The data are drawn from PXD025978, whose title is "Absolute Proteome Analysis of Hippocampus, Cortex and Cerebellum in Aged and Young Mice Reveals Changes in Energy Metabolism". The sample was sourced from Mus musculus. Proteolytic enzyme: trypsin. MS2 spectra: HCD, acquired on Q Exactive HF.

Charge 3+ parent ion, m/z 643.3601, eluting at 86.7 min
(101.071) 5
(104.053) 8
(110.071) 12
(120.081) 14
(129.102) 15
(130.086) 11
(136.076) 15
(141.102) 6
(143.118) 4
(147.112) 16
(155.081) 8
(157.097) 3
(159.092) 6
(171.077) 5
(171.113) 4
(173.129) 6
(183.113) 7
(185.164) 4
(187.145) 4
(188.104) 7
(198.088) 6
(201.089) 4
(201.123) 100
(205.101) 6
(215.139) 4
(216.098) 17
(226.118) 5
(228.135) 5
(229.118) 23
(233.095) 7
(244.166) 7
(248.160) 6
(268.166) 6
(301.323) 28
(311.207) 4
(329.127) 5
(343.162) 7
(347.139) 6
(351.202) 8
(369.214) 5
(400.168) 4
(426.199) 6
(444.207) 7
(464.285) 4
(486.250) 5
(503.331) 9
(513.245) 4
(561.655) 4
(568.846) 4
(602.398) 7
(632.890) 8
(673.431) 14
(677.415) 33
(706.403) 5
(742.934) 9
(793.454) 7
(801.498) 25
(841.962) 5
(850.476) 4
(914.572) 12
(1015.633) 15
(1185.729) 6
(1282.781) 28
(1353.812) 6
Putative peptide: DLNTMAPGLTIQAVRVTK
Assignment confidence: 99%
Modifications: none
Elemental formula: C83H146N24O26S
Mass error: +1.2 ppm
Bond coverage: 14 of 17
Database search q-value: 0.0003
Source protein: Erlin-1 (Erlin1, Q91X78)
Neutral mass: 1927.058 Da
Matched peaks: immonium Q 101.071 | immonium M 104.053 | y1-H2O 129.102 | y1-NH3 130.086 | internal-GL-CO 143.118 | y1 147.112 | internal-PG 155.081 | internal-GL 171.113 | internal-LT-CO 187.145 | internal-NT-CO 188.104 | internal-NT-H2O 198.088 | a2 201.123 | internal-TM-CO 205.101 | internal-LT 215.139 | internal-NT 216.098 | internal-APG 226.118 | internal-LN 228.135 | b2 229.118 | internal-TM 233.095 | y2 248.160 | internal-PGL 268.166 | internal-NTM-H2O 329.127 | b3 343.162 | internal-NTM 347.139 | internal-PGLT 369.214 | b4-H2O 426.199 | b4 444.207 | y4 503.331 | y5 602.398 | y12-H2O++ 632.890 | y6 673.431 | y13++ 677.415 | y14++ 742.934 | y15++ 793.454 | y7 801.498 | y16-NH3++ 841.962 | y16++ 850.476 | y8 914.572 | y9 1015.633 | y11 1185.729 | y12 1282.781 | y13 1353.812